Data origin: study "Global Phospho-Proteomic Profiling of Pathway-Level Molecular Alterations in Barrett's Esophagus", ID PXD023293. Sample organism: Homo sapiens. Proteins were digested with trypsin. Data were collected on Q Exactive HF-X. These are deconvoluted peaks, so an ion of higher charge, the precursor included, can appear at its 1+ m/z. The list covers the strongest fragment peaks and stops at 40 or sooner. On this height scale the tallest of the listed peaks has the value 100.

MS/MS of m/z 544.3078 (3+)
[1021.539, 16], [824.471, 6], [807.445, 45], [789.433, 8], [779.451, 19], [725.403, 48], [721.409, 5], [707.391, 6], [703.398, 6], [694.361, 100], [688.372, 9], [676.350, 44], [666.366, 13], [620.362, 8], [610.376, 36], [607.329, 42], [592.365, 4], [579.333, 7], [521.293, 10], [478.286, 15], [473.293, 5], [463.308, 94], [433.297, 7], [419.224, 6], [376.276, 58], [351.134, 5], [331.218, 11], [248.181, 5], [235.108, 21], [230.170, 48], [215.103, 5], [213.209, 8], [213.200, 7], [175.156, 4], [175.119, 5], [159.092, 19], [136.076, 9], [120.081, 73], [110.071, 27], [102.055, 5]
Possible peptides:
1. (+229.16)-TFESLVDFSK(+229.16), confident, 99%
Modified residues: a TMT 6/10/11-plex tag on the N-terminus and a TMT 6/10/11-plex tag on K10
Formula: C70[13C]8H121N13[15N]2O22
Calculated mass: 1629.9020 Da
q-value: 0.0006
Organism: Homo sapiens
Order not fixed by the main ion series: none
Peak annotations: [(102.055, "immonium E"), (120.081, "immonium F"), (215.103, "int VD"), (230.170, "cleaved tag"), (235.108, "int FS"), (331.218, "b1+"), (376.276, "y1+"), (463.308, "y2+"), (478.286, "b2+"), (579.333, "a3+"), (592.365, "y3-H2O+"), (607.329, "b3+"), (610.376, "y3+"), (666.366, "a4+"), (676.350, "b4-H2O+"), (694.361, "b4+"), (707.391, "y4-H2O+"), (725.403, "y4+"), (779.451, "a5+"), (789.433, "b5-H2O+"), (807.445, "b5+"), (824.471, "y5+"), (1021.539, "b7+")]